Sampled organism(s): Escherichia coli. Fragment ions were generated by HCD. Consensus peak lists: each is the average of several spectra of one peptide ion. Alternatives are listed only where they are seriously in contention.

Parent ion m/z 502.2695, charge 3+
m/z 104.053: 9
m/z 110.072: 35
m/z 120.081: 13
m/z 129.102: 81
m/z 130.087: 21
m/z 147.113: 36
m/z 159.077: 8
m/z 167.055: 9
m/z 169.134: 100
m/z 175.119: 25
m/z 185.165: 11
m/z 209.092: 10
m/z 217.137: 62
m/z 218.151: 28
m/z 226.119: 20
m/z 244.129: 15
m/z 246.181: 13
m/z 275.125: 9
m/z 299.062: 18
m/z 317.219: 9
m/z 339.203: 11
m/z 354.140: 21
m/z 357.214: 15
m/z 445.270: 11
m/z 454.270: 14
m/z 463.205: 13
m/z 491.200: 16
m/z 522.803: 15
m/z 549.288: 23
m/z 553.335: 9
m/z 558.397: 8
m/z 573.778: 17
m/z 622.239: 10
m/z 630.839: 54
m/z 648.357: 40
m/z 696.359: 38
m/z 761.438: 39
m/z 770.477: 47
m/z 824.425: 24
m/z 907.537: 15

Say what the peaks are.
147.113 y1 +K; 218.151 y2 +A; 317.219 y3 +V; 558.397 y5 +KL; 770.477 y7 +PD; 907.537 y8 +H; 454.270 y8^2; 522.803 y9^2 +H; 630.839 y11^2 +SE; 696.359 y12^2 +M; 129.102 y1-H2O; 130.087 y1-NH3; 445.270 y8-H2O^2; 217.137 a2; 244.129 DK internal; 275.125 HH internal; 354.140 SEH internal; 357.214 DKL internal; 491.200 SEHH internal; 553.335 PDKLV internal; 104.053 immonium M; 110.072 immonium H

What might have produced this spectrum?
#1 LMSEHHPDKLVAK [99%]

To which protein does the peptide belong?
Co-chaperone protein DjlA (djlA, P31680), residues 228 to 240.

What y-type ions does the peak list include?
y1, y2, y3, y5, y7, y8, y9, y11 and y12.